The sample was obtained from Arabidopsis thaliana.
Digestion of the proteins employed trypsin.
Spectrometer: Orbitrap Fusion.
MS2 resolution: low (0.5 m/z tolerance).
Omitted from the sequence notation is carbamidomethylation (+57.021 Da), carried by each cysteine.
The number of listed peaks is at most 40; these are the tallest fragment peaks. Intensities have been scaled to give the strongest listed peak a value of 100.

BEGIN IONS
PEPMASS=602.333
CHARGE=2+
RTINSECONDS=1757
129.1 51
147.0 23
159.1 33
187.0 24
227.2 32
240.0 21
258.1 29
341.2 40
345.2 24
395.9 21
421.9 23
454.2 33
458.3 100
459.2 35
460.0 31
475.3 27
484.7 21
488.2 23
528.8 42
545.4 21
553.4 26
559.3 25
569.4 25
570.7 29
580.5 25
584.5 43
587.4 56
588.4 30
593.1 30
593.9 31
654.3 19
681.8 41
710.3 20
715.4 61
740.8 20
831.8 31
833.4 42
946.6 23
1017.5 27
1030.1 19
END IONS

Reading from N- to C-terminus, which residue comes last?
Lysine [K].

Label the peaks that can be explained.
[(147.0, "y1"), (833.4, "y8"), (946.6, "y9"), (258.1, "b2"), (458.3, "b4"), (129.1, "y1-H2O"), (240.0, "b2-H2O"), (593.1, "parent-H2O(2+)")]

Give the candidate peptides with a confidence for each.
EQLSASEALKK (prob. 0.90)

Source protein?
Interactor of constitutive active ROPs 2, chloroplastic (ICR2, Q9ZQC5), residues 95 to 105; the same sequence is also encoded elsewhere (other genes: 3).

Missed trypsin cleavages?
1 skipped, after K10.

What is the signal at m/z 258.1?
At m/z 258.1: b2, corresponding to the first 2 residues (EQ), charge 1+.